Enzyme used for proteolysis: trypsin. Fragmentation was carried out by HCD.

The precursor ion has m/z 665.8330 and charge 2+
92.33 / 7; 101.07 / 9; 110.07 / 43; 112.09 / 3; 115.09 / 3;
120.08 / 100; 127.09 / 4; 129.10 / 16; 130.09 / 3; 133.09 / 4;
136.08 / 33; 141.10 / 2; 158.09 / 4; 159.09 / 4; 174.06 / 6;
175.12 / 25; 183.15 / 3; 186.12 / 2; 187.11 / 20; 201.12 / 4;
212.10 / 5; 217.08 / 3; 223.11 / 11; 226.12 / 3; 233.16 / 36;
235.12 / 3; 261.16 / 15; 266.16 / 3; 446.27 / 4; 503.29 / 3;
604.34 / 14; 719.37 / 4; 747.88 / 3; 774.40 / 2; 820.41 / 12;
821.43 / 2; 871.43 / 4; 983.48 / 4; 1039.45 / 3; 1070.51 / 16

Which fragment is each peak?
175.12 [y1], 503.29 [y4], 604.34 [y5], 719.37 [y6], 820.41 [y7], 983.48 [y8], 1070.51 [y9], 261.16 [b2], 158.09 [y1-NH3], 233.16 [a2], 201.12 [internal IS], 217.08 [internal TD], 101.07 [immonium Q], 112.09 [immonium R-NH3], 120.08 [immonium F], 136.08 [immonium Y]

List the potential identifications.
LFSYTDTQISR [99%]